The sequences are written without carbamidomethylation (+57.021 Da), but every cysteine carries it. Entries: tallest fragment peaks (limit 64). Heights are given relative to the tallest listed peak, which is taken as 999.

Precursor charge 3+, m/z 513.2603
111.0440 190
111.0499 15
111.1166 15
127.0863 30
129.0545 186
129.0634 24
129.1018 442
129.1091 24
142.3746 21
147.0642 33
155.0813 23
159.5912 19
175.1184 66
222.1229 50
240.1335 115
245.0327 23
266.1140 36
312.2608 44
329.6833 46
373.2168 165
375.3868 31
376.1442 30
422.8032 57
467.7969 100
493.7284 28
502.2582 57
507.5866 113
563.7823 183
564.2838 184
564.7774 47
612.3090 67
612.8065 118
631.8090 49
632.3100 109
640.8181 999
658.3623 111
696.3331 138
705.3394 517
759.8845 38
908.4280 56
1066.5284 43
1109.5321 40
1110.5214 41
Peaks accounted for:
175.1184 y1 +R
373.2168 y3 +PT
502.2582 y4 +E
658.3623 y5 +R
329.6833 y5^2+
563.7823 y10^2+
612.3090 y11^2+ +P
640.8181 y12^2+ +G
705.3394 y13^2+ +E
631.8090 b12^2+
1109.5321 y10-NH3
632.3100 y12-NH3^2+
696.3331 y13-H2O^2+
240.1335 b2-H2O
507.5866 precursor-NH3^3+
127.0863 internal-GP-CO
155.0813 internal-GP
564.2838 y10^2+ iso1
Peptide: KEGPPAGQDREPTR
Match probability: 0.99
Elemental formula: C63H104N22O23; Monoisotopic mass: 1536.7645 Da; Matched intensity: 64%; Backbone bonds with an ion: 9 of 13; From protein: Protein naked cuticle homolog 2 (NKD2, Q969F2); Residues: 184-197; Order not fixed by the main ion series: P5-D9

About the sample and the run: The sample analysed here came from Homo sapiens. The digest was prepared with trypsin. Ion dissociation was performed by HCD.